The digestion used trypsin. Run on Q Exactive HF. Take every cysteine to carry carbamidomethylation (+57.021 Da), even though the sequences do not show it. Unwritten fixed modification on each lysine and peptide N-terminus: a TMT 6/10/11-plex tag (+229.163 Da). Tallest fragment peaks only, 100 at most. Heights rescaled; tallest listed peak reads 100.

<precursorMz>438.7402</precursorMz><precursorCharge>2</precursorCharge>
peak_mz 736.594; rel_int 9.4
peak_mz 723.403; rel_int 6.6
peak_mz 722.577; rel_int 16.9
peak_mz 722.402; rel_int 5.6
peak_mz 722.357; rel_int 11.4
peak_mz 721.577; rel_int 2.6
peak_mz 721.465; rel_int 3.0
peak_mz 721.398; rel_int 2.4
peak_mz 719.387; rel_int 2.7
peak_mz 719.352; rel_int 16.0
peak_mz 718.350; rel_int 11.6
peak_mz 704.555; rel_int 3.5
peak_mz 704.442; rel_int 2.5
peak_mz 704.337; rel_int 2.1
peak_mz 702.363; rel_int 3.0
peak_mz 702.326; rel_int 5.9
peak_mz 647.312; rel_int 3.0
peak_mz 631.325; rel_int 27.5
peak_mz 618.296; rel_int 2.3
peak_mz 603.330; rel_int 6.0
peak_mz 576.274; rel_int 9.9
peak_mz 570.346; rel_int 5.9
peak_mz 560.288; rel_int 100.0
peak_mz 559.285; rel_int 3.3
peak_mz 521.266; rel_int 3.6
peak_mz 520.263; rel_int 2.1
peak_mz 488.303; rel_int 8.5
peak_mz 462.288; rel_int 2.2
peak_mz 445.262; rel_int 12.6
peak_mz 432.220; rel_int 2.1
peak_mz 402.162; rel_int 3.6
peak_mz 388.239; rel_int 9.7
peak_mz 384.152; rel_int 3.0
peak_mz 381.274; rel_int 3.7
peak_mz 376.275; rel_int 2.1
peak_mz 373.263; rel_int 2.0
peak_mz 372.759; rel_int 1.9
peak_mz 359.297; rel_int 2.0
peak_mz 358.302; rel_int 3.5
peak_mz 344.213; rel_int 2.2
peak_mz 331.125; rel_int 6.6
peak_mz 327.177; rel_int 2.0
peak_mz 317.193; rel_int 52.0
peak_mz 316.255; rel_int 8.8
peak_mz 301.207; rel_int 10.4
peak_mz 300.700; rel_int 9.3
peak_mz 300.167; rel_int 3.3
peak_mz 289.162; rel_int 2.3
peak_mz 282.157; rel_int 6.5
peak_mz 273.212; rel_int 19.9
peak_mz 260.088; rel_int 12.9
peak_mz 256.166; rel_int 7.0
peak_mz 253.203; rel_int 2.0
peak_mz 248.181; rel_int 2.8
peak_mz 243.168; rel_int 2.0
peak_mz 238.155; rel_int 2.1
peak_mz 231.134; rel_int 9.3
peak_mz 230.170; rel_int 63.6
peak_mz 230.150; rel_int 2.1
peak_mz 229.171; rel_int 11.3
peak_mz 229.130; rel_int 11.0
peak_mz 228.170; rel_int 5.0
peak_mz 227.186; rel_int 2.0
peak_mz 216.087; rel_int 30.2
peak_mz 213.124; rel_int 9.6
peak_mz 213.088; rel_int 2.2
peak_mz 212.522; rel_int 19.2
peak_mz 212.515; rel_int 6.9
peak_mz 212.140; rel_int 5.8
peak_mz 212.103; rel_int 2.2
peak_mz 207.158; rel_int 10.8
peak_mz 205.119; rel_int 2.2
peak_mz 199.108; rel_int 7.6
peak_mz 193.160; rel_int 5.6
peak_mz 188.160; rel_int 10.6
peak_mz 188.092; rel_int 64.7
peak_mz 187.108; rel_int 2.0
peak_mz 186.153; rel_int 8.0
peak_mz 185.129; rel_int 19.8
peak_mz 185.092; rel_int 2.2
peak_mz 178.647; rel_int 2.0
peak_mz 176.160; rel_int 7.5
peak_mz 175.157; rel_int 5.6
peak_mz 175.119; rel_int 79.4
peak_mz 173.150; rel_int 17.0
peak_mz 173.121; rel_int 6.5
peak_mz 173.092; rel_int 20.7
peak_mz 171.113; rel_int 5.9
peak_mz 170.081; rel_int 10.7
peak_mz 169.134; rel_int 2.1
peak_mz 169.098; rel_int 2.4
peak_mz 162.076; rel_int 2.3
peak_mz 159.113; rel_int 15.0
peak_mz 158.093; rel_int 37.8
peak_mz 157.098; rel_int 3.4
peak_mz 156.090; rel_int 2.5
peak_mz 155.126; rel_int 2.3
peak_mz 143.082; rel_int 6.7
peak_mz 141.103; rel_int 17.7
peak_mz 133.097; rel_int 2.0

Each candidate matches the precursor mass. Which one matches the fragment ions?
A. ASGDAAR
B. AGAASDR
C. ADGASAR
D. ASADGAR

A. Matches among the b and y ions: 10 for A, 4 for B, 5 for C and 6 for D.

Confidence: 0.95
Annotated peaks: 158.093 (y1-NH3) | 175.119 (y1) | 229.130 (y2-NH3) | 230.170 (tag ion) | 260.088 (internal SGD) | 273.212 (a1) | 300.167 (y3-NH3) | 301.207 (b1) | 317.193 (y3) | 331.125 (internal SGDA) | 388.239 (b2) | 432.220 (y4) | 445.262 (b3) | 560.288 (b4) | 576.274 (y6) | 603.330 (a5) | 631.325 (b5) | 702.363 (b6)